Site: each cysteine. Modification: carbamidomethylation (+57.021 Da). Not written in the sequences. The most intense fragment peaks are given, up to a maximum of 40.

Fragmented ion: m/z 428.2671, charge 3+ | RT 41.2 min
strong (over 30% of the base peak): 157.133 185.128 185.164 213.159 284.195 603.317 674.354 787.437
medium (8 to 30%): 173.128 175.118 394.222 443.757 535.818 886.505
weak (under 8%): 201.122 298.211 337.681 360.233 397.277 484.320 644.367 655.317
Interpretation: VLAIVLAGGEGKR (very high, 99%)
Modifications: none
Elemental formula: C57H103N17O16
Monoisotopic mass: 1281.7769 Da
Matched intensity: 95%
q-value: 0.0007
Annotation:
185.164	a_2
674.354	y_7
787.437	y_8
603.317	y_6
213.159	b_2
185.128	int. LA
284.195	b_3
157.133	int. LA-28
886.505	y_9
175.118	y_1
394.222	y_8^2
443.757	y_9^2
535.818	y_11^2
337.681	y_7^2
397.277	b_4
360.233	y_3
298.211	int. LAI

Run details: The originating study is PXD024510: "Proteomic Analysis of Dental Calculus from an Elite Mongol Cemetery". Conditions of this sample: organism: Homo sapiens; material: dental calculus (archaeological); extract: SP3 protein extraction, trypsin digest. Protein digestion was performed with trypsin. Source instrument: Q Exactive.